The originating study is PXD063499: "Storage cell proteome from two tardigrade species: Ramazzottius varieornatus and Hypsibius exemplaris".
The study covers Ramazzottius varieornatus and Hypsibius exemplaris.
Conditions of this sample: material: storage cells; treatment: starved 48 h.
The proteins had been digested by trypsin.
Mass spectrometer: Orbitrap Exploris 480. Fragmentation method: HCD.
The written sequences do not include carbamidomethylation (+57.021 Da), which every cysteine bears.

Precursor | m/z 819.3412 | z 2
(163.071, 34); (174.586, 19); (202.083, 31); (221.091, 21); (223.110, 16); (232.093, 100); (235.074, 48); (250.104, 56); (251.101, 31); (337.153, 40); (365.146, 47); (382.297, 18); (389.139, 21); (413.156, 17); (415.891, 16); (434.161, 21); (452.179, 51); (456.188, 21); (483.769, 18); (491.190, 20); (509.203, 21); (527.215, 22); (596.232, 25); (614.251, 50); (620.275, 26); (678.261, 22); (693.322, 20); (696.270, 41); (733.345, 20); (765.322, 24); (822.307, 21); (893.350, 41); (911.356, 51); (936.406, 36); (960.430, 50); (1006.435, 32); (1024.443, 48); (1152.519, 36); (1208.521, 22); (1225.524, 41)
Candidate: M[Oxidation]SGPSGYSGAISGGYSGS - good
Formula: C67H100N18O28S | Precursor error: +0.2 ppm | Cleavages seen: 8 of 17 | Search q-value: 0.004 | Protein match: Uncharacterized protein (RvY_12594-1, A0A1D1VK14) | Residues: 66-83 | Taxon: Ramazzottius varieornatus | Observed mass: 1636.668 Da | Termini: one end was not made by the enzyme
Explained peaks: y2 (163.071), internal SGG (202.083), internal GY (221.091), internal YS-CO (223.110), y3-H2O (232.093), b2 (235.074), y3 (250.104), internal YS (251.101), internal GYSG (365.146), y5-H2O (452.179), y6-H2O (509.203), y6 (527.215), y7-H2O (596.232), y7 (614.251), b7-H2O (678.261), b7 (696.270), b9-H2O (822.307), b10-H2O (893.350), b10 (911.356), b11-H2O (1006.435), b11 (1024.443), b14 (1225.524)